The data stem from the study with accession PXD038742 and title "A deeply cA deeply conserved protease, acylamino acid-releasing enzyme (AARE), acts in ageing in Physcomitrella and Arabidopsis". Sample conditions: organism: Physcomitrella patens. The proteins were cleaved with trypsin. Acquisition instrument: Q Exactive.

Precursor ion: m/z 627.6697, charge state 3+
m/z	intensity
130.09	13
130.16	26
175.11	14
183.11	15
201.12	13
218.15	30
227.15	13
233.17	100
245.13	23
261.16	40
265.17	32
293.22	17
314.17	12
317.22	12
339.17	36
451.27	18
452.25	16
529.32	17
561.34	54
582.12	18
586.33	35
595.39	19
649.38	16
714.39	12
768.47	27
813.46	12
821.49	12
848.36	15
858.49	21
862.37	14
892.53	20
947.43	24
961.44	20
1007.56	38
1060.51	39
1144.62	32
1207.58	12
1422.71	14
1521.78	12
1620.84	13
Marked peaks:
- 218.15: y2
- 317.22: y3
- 561.34: y5
- 821.49: y7
- 892.53: y8
- 1007.56: y9
- 1144.62: y10
- 1422.71: y12
- 1521.78: y13
- 1620.84: y14
- 261.16: b2
- 1060.51: b9
- 1207.58: b10
- 130.09: y1-NH3
- 201.12: y2-NH3
- 233.17: a2
- 245.13: int(PF)
- 314.17: int(VVD)
Likeliest peptide: LFVVDYHDAFLPFVAK (confident, 99%)
Calculated mass: 1879.9873 Da
Error: +0.0 ppm
Explained intensity: 53%
Cleavages seen: 11 of 15
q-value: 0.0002
Order taken from the database: L1-F2, D5-Y6, P12-F13, A15-K16